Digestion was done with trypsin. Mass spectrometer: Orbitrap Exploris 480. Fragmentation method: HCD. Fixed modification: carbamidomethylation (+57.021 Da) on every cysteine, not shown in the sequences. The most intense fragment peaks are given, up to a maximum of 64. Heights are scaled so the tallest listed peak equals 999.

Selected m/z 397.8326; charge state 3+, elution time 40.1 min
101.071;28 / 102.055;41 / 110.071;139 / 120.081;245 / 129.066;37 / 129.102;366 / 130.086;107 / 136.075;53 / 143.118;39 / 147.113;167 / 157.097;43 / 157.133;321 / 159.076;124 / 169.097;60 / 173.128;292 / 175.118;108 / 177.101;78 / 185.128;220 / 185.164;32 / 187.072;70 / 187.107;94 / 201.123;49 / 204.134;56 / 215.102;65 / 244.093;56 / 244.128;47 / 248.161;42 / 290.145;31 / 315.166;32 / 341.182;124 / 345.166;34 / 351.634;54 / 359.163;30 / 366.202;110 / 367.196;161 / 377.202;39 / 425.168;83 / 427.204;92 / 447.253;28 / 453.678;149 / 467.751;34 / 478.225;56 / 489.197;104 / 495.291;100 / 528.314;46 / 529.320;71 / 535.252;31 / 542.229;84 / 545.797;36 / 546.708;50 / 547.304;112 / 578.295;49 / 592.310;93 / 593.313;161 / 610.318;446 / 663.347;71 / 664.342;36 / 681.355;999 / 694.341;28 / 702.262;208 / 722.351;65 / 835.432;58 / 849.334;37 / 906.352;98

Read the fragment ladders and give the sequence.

Neutral mass 1190.476 Da (precursor m/z 397.8326, 3+).

y ions, from the C-terminus, starting at water plus a proton (19.018):
y1 175.118: +156.100 = R
y2 290.145: +115.027 = D
y3 427.204: +137.059 = H
y4 542.229: +115.025 = D
y5 702.262: +160.033 = C(+57.02)
y6 849.334: +147.072 = F
y7 906.352: +57.018 = G
Beyond the last y ion, up to the whole peptide (MH+): 285.13 = possibly E + R, or V + W (order not shown)

Sequence with mass gaps: (285.13 Da)GFCDHDR.

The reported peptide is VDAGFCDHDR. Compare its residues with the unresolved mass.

285.13: VDA, 285.132 by calculation
The peptide's calculated mass is 1190.477 Da.

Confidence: 0.99
Marked peaks: 110.071: immonium H, 120.081: immonium F, 175.118: y1, 187.107: a2, 215.102: b2, 244.093: internal DAG, 290.145: y2, 351.634: y5²⁺, 425.168: y6²⁺, 427.204: y3, 453.678: y7²⁺, 489.197: y8²⁺, 542.229: y4, 546.708: y9²⁺, 702.262: y5, 849.334: y6, 906.352: y7